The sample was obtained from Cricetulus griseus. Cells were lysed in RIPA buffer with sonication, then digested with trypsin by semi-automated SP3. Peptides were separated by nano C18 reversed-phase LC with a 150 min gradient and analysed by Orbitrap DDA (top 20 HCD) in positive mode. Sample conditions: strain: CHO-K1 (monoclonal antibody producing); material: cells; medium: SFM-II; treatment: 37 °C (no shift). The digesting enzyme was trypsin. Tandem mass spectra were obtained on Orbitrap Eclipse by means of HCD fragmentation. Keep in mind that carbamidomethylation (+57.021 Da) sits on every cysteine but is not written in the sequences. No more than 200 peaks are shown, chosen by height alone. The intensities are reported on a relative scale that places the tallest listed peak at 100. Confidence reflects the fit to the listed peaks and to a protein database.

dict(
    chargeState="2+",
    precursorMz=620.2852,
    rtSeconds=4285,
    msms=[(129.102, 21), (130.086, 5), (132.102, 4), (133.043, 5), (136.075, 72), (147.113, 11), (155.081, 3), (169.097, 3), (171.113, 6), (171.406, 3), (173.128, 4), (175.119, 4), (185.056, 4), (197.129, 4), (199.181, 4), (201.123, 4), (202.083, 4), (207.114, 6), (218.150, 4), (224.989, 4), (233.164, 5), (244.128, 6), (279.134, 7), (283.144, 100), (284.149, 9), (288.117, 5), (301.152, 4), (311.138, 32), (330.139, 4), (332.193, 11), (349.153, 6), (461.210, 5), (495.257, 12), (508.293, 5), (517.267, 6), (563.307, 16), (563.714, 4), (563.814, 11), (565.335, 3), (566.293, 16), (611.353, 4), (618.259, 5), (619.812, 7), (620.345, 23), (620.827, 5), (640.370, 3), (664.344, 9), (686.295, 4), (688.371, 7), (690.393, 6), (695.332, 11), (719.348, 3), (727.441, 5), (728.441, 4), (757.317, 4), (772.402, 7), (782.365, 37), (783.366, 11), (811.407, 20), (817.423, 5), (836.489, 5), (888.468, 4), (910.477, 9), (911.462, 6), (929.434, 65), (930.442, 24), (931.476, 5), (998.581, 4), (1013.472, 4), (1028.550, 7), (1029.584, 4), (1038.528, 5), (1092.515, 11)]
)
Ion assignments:
- y1, 147.113
- y2, 218.150
- y3, 332.193
- y4, 495.257
- y5, 566.293
- y6, 695.332
- y7, 782.365
- y8, 929.434
- b2, 311.138
- y1-H2O, 129.102
- y1-NH3, 130.086
- y2-NH3, 201.123
- a2, 283.144
- internal SEA, 288.117
- internal AYN, 349.153
- immonium Y, 136.075
- a2 isotope, 284.149
- y7 isotope, 783.366
- y8 isotope, 930.442
Proposed peptides: {"FYFSEAYNAK": "99%"}
Modifications: none
Calculated monoisotopic mass: 1238.5608 Da
Cleavages seen: 8 of 9
Neutral mass: 1238.556 Da